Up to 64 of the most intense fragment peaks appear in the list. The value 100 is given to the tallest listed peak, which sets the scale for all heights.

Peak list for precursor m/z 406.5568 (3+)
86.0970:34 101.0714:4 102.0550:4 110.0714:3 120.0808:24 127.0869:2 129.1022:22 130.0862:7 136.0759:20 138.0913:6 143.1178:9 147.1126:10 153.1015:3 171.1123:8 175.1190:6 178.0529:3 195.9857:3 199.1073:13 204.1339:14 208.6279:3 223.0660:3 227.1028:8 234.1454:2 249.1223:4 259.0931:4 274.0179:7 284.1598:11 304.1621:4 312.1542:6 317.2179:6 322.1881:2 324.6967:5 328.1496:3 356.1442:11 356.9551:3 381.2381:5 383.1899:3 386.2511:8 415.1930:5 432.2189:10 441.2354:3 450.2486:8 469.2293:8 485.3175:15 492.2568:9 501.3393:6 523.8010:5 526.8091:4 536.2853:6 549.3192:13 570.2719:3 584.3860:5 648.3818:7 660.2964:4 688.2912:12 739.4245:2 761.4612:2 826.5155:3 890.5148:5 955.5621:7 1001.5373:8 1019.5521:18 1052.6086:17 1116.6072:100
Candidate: TPEELVVM[+15.9949]RK, confident, 99%
Monoisotopic mass: 1216.6486 Da | Precursor error: +0.0 ppm | Bond coverage: 8 of 9 | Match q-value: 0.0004 | Taxon: Flavobacterium johnsoniae | Order not shown by the fragments: M8-R9
Explained peaks: imm. L/I at 86.0970, imm. E at 102.0550, y1-H2O at 129.1022, y1-NH3 at 130.0862, y1 at 147.1126, a2 at 171.1123, b2 at 199.1073, int. PE at 227.1028, int. EE at 259.0931, y5++ at 324.6967, b3 at 328.1496, int. PEE at 356.1442, y6++ at 381.2381, y3-CH4SO at 386.2511, y3 at 450.2486, int. PEEL at 469.2293, y4-CH4SO at 485.3175, y4 at 549.3192, b5 at 570.2719, y5-CH4SO at 584.3860, y5 at 648.3818, y6 at 761.4612, y7-CH4SO at 826.5155, y7 at 890.5148, y8-CH4SO at 955.5621, y8-H2O at 1001.5373, y8 at 1019.5521, y9-CH4SO at 1052.6086, y9 at 1116.6072

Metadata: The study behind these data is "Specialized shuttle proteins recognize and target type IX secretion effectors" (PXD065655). Sample source (organism): Flavobacterium johnsoniae. Cells cross-linked with DSSO, lysed in DDM, anti-GFP agarose pull-down, short SDS-PAGE stacking, in-gel trypsin digest; nanoLC C18 50 cm, Q Exactive Plus, data-dependent top-10 HCD, label-free quantification. Recorded for this sample: strain: CJ1827 (streptomycin-resistant derivative of ATCC 17061); material: cell lysate; medium: Casitone Yeast Extract (CYE); extract: anti-GFP co-immunoprecipitation after DSSO cross-linking. The peptides come from proteins digested with trypsin. MS used: Q Exactive Plus. Fragment peaks have been charge-reduced to 1+ wherever their charge could be determined.